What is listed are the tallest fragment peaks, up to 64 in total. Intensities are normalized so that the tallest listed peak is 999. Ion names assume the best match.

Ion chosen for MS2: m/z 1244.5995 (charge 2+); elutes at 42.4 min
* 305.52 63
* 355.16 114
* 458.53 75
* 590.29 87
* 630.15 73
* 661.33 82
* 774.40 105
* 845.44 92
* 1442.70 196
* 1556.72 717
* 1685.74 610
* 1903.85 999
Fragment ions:
mz,ion
590.29,y5
661.33,y6 +A
774.40,y7 +L
845.44,y8 +A
1556.72,y15
1685.74,y16 +E
1903.85,y18 +AF
355.16,b4-H2O
Best match: DLGSLVAFEDGTSTSYALASAQER
Match confidence: 90%
Elemental formula: C106H166N28O41 | Calculated mass: 2487.1765 Da | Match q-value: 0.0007

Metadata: Organism of origin: Arabidopsis thaliana. Experimental condition: material: rosette leaf, StrepTactin affinity eluate. Peptides were generated by digestion with trypsin. Spectrometer: Q Exactive.